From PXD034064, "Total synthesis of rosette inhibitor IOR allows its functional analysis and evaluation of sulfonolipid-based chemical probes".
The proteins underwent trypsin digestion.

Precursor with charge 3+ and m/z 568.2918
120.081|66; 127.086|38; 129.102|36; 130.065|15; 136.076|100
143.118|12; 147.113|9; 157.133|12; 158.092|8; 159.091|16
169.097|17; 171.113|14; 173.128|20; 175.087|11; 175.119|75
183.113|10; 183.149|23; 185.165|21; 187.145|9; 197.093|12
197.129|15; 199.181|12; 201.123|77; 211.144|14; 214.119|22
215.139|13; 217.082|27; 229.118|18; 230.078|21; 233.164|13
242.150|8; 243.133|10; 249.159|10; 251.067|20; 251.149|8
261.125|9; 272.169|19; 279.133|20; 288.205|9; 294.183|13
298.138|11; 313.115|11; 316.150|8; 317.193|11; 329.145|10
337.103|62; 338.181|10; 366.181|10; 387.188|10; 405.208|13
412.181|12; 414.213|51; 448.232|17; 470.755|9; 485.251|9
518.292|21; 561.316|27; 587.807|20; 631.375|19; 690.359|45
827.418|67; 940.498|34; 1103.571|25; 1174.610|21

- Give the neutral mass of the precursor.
  The calculation (m/z − 1.00728) × 3 returns 1701.854 Da.

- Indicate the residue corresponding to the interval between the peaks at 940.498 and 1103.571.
  The residue mass of tyrosine (Y) is 163.063, which matches the gap of 163.073.

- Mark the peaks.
  136.076 Y immonium, 143.118 internal-VA-CO, 158.092 y1-NH3, 171.113 internal-VA, 173.128 internal-TV-CO, 175.119 y1, 183.113 internal-TV-H2O, 197.093 b2-NH3, 201.123 internal-TV, 214.119 b2, 215.139 internal-EL-CO, 217.082 internal-DT, 230.078 internal-ND, 243.133 internal-EL, 251.149 internal-LH, 298.138 internal-DTV-H2O, 316.150 internal-DTV, 317.193 y3, 329.145 b3, 387.188 internal-DTVA, 405.208 y7-H2O++, 412.181 b4-H2O, 414.213 y7++, 448.232 y4, 470.755 y8++, 485.251 internal-AYLH, 561.316 y5, 587.807 y10++, 690.359 y6, 827.418 y7, 940.498 y8, 1103.571 y9, 1174.610 y10

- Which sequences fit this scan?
  VNDTVAYLHELMAAR (high, 99%)